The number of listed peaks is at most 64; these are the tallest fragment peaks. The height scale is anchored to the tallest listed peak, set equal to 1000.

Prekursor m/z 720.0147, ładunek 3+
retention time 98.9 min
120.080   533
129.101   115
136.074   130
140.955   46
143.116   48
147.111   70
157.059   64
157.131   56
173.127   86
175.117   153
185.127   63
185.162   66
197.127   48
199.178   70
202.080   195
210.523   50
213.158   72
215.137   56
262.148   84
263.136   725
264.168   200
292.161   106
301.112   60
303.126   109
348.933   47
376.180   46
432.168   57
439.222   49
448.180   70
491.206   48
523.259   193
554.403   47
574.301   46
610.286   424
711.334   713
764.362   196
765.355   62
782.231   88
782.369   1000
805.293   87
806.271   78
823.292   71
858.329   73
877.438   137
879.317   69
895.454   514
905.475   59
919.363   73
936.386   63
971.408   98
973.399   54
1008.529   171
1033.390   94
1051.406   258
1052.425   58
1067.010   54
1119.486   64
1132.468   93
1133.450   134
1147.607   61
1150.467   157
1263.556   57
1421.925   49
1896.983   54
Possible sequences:
#1 SNTEEDFLDVLLATSNFSR, near certain
Chemical formula: C93H144N24O35
Error: -0.1 ppm
Share of listed intensity explained: 67%
Backbone bonds with an ion: 14 of 18
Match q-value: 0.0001
Assigned peaks: 782.37 = y7; 711.33 = y6; 120.08 = imm F; 895.45 = y8; 610.29 = y5; 1051.41 = b9; 764.36 = y7-H2O; 202.08 = b2; 523.26 = y4; 1008.53 = y9; 1150.47 = b10; 175.12 = y1; 877.44 = y8-H2O; 1133.45 = b10-NH3; 303.13 = b3; 1033.39 = b9-H2O; 1132.47 = b10-H2O; 805.29 = b7-H2O; 262.15 = y2; 806.27 = b7-NH3; 919.36 = b8-NH3; 213.16 = int(VL); 823.29 = b7; 185.16 = int(VL-CO); 185.13 = int(LA); 936.39 = b8; 432.17 = b4; 1263.56 = b11; 157.13 = int(LA-CO); 439.22 = y8-H2O 2+; 491.21 = int(DFLD); 376.18 = int(DFL)

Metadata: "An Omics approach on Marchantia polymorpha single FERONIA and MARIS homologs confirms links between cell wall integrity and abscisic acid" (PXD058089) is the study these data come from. The sample comes from Marchantia polymorpha. Sample conditions: run type: fraction series; material: thallus with rhizoids; pooled conditions: Tak-1, Tak-2, Mpfer-1, Mpmri-1; extract: strong cation exchange fractionation; fraction: SCX fraction 8. Protein cleavage by trypsin. Mass spectrometer Q Exactive Plus, fragmentation HCD.